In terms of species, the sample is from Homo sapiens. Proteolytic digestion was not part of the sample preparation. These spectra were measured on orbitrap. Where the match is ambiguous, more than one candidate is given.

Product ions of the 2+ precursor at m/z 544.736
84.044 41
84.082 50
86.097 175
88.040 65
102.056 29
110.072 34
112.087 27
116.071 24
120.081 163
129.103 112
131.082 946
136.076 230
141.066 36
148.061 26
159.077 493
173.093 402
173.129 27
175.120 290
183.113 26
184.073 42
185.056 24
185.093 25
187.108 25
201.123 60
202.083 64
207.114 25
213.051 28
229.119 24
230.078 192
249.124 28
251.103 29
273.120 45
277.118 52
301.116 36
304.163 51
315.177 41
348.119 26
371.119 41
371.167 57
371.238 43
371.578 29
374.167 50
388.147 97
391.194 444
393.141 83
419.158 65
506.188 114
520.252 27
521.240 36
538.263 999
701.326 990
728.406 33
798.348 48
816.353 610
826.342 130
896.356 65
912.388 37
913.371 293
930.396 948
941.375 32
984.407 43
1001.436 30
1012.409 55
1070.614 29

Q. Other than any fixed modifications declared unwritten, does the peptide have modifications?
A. No, nothing to report.

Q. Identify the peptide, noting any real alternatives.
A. SANDYFSER (99%)

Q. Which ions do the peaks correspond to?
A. 84.044 = immonium E-H2O | 88.040 = immonium D | 102.056 = immonium E | 112.087 = immonium R-NH3 | 120.081 = immonium F | 131.082 = a2 | 136.076 = immonium Y | 141.066 = b2-H2O | 159.077 = b2 | 175.120 = y1 | 202.083 = int ND-CO | 230.078 = int ND | 273.120 = b3 | 301.116 = int AND | 304.163 = y2 | 371.119 = b4-NH3 | 374.167 = y3-NH3 | 388.147 = b4 | 391.194 = y3 | 393.141 = int NDY | 520.252 = y4-H2O | 521.240 = y4-NH3 | 538.263 = y4 | 701.326 = y5 | 798.348 = y6-H2O | 816.353 = y6 | 912.388 = y7-H2O | 913.371 = y7-NH3 | 930.396 = y7 | 984.407 = y8-NH3 | 1001.436 = y8